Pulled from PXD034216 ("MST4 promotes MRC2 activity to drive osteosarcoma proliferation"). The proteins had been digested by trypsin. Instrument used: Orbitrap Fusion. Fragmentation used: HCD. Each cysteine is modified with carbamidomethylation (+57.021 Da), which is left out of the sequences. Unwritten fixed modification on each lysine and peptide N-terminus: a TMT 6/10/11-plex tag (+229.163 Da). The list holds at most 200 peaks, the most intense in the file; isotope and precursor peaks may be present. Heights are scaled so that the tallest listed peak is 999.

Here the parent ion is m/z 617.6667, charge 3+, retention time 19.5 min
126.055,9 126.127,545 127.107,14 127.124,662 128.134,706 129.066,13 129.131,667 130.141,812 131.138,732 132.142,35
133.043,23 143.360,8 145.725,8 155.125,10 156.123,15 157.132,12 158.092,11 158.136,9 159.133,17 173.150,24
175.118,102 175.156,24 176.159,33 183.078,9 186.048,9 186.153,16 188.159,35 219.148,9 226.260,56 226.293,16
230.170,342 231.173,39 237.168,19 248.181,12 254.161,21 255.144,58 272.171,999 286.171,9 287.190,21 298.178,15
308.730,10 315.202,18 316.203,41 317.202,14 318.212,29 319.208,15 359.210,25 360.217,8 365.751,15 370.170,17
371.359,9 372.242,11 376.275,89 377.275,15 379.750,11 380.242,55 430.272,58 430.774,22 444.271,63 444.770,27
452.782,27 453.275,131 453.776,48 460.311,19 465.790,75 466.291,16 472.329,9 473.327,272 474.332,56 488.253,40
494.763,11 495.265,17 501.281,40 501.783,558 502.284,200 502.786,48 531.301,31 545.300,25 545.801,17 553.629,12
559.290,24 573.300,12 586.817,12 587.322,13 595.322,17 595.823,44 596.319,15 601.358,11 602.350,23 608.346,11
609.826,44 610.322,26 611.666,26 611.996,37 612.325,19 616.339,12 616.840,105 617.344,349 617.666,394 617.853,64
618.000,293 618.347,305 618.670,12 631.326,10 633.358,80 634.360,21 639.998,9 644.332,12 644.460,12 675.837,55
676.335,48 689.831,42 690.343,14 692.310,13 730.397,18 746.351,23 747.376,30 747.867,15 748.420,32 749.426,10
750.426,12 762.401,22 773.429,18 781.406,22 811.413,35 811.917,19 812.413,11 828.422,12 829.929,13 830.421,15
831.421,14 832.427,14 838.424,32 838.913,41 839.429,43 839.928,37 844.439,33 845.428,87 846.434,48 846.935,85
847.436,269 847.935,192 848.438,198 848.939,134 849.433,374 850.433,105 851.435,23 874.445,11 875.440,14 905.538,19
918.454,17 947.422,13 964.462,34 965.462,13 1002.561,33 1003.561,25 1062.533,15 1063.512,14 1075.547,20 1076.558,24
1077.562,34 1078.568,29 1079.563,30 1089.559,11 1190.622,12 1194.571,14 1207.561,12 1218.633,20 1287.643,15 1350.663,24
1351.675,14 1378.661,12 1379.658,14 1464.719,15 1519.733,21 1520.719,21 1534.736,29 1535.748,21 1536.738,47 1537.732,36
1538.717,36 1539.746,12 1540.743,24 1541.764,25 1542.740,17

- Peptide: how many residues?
  Peptide length = 10 residues.

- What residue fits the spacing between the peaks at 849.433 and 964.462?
  Subtraction gives 115.029, which matches the residue mass of asparagine (N) with deamidation (115.027).

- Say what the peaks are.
  126.127,reporter
127.124,reporter
128.134,reporter
129.131,reporter
130.141,reporter
131.138,reporter
132.142,reporter 13C
133.043,Imm-C(cam)
230.170,tag ion
231.173,tag ion 13C
237.168,y2++
287.190,b1
376.275,y1
377.275,y1 13C
379.750,b3++
444.271,b4++
444.770,b4++ 13C
473.327,y2
474.332,y2 13C
501.783,b5++
502.284,b5++ 13C
502.786,b5++ 13C2
545.300,b6++
545.801,b6++ 13C
609.826,b7++
610.322,b7++ 13C
611.666,prec-H2O+++
611.996,prec-NH3+++
612.325,prec-NH3+++ 13C
617.666,prec+++
618.000,prec+++ 13C
633.358,y3
634.360,y3 13C
689.831,b8++
762.401,y4
849.433,y5
850.433,y5 13C
851.435,y5 13C2
964.462,y6
965.462,y6 13C
1002.561,b5
1003.561,b5 13C
1218.633,b7
1350.663,a8
1351.675,a8 13C
1378.661,b8
1379.658,b8 13C

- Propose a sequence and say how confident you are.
  1. GKNEN[Deamidated]SECPK | secure, 98%

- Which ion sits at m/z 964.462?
  It is y6 at m/z 964.462: the last 6 residues (NSECPK), charge 1+.

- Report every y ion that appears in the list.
  y1, y2, y3, y4, y5 and y6.